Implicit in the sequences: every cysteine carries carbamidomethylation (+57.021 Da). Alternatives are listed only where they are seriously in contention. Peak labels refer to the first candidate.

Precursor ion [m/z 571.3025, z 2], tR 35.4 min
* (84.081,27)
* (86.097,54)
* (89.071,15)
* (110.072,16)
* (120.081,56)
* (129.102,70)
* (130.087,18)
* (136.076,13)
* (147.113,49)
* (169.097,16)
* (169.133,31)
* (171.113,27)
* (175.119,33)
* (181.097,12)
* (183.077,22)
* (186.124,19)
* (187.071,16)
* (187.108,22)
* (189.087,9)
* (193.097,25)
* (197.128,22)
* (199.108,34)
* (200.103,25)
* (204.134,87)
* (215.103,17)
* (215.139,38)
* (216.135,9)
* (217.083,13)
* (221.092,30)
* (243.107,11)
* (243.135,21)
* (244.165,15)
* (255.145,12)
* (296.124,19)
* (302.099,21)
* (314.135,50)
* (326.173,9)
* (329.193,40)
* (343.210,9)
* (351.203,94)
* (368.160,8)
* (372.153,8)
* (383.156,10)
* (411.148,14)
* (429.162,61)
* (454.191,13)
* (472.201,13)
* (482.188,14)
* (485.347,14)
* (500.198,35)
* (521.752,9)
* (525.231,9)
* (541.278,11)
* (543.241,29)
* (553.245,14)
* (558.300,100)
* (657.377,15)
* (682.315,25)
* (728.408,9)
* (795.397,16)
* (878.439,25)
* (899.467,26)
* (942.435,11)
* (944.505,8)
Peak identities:
imm L/I: 86.097
y1: 175.119
a2: 215.139
GNA internal: 243.107
b2: 243.135
y6++: 329.193
EGNA internal: 372.153
y5-NH3: 541.278
y5: 558.300
y6: 657.377
y7: 728.408
y9: 899.467
First choice: LEGNAVPGTQR
Conf.: 99%
Runners-up: none
Modified residues: none
Calculated mass: 1140.5887 Da
Precursor mass error: +1.5 ppm
Explained intensity: 23%
Bonds covered: 5 of 10
From protein: CTP synthase (ctps-1, A0A8S4QD99)
Protein positions: 675-685
Precursor neutral mass: 1140.590 Da
Order not fixed by the main ion series: L1-E2, G3-N4, P7-Q10

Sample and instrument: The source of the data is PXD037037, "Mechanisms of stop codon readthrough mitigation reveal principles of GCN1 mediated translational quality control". The study's record names Caenorhabditis elegans and Homo sapiens. Peptides were produced with trypsin as the protease. Spectra were recorded on Q Exactive HF using HCD fragmentation.